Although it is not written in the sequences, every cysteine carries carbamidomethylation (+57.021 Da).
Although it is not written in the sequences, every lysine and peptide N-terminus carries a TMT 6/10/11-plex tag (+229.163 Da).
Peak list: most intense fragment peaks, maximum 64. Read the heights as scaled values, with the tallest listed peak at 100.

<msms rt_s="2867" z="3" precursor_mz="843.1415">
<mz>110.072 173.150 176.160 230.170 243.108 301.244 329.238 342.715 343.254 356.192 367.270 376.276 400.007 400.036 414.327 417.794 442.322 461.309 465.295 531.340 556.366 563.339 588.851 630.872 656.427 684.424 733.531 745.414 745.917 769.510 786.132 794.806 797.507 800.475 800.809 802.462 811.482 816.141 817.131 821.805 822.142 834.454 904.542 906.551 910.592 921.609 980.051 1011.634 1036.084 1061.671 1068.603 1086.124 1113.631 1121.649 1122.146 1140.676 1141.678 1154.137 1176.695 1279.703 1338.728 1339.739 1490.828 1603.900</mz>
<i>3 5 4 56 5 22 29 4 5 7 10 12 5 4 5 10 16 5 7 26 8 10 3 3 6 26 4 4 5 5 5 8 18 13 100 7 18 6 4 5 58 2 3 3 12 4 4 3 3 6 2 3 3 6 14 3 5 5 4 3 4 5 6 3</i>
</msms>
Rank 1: VINQILTEM(ox)DGM(ox)STKK (prob. 0.99)
PTMs: oxidation on M9 and oxidation on M12; Precursor mass error: +0.8 ppm; Cleavages seen: 13 of 15; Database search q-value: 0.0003; Protein match: Transitional endoplasmic reticulum ATPase (Vcp, P46462); Residues the ladder does not order: M9-D10, G11-M12
Peaks accounted for: 230.170 = whole tag, 301.244 = a1, 329.238 = b1, 356.192 = int INQ, 367.270 = y2++, 376.276 = y1, 414.327 = a2, 417.794 = y3++, 442.322 = b2, 461.309 = y4++, 531.340 = y6-CH4SO++, 556.366 = b3, 563.339 = y6++, 656.427 = a4, 684.424 = b4, 733.531 = y2, 769.510 = a5, 797.507 = b5, 821.805 = parent-CH4SO+++, 910.592 = b6, 921.609 = y4, 1011.634 = b7, 1061.671 = y6-CH4SO, 1140.676 = b8, 1176.695 = y7-CH4SO

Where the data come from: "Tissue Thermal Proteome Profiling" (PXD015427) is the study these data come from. The biological source of the sample is Rattus norvegicus. Heated tissue or blood lysates processed with modified SP3, trypsin digestion, TMT10 labelling; shotgun LC-MS/MS on Q Exactive and Orbitrap Fusion Lumos. For digestion, trypsin was used. Fragmentation used: HCD.